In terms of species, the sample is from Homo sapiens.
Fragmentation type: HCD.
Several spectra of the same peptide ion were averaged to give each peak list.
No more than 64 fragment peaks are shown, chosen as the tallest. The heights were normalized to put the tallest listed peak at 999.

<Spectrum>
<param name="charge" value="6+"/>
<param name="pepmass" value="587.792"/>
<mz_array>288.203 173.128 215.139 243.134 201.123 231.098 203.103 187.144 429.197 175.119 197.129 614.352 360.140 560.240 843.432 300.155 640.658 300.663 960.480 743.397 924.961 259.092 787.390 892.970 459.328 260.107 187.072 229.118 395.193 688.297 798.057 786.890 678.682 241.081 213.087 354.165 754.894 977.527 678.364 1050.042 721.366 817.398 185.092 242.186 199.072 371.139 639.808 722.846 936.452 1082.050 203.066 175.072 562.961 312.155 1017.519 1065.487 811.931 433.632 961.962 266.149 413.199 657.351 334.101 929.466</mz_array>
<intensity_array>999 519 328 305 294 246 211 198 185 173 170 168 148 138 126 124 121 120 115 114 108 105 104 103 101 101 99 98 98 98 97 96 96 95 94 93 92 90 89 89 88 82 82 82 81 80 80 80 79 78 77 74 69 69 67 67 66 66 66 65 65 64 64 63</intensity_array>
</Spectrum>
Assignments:
175.119 y1
187.072 b2
288.203 y2
300.155 b3
360.140 TEE internal
395.193 y6-H2O²⁺
429.197 b4
560.240 b5
640.658 y15³⁺
678.364 y5
688.297 b6
721.366 y17³⁺
722.846 y11²⁺
743.397 y6-CH4SO
754.894 y12-CH4SO²⁺
786.890 y12²⁺
787.390 y12²⁺ M+1
798.057 y19³⁺
843.432 y13²⁺
892.970 y14-CH4SO²⁺
924.961 y14²⁺
936.452 y7
960.480 y15²⁺
1065.487 y8
Assignment: ADLEMQIESLTEELAYLKKNHEEEM[+15.9949]KDLR, 0.99
Modifications: oxidation on M25
Chemical formula: C150H245N39O54S2
Calculated mass: 3520.7066 Da
Intensity explained: 42%
Protein: Keratin, type I cytoskeletal 10 (KRT10, P13645)
Order not shown by the fragments: A1-D2, I7-L10, T11-E12, E13-L14, K19-H21, M25-D27